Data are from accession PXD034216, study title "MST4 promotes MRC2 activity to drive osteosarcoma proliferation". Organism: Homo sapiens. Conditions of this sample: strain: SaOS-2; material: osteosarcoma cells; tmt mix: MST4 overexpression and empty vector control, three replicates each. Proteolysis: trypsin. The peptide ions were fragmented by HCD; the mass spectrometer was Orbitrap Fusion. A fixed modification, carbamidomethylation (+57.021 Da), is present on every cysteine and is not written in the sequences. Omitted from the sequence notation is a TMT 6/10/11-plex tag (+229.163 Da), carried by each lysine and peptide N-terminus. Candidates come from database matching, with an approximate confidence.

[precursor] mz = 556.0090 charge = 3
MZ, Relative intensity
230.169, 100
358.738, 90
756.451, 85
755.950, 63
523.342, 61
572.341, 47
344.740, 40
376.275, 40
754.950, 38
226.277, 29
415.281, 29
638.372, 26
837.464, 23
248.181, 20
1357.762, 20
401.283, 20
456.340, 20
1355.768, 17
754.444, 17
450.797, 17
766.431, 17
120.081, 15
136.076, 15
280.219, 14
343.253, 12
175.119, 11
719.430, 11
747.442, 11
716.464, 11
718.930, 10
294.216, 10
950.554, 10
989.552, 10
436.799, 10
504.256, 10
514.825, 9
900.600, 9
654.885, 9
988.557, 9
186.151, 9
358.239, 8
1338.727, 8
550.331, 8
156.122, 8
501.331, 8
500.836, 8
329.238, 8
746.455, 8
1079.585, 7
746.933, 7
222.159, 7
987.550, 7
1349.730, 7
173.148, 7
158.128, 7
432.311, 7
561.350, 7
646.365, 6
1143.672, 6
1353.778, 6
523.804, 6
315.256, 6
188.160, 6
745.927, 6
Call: EKALENFK 65%; alternatively EKLAENFK 15%; alternatively something unlisted 20%
Ion assignments, assuming the first: 376.275: y1, 523.342: y2, 766.431: y4, 950.554: y6, 716.464: b2, 358.738: b2^2, 900.600: b4, 450.797: b4^2, 1143.672: b6, 572.341: b6^2, 550.331: precursor-NH3^3, 120.081: immonium F, 230.169: tag ion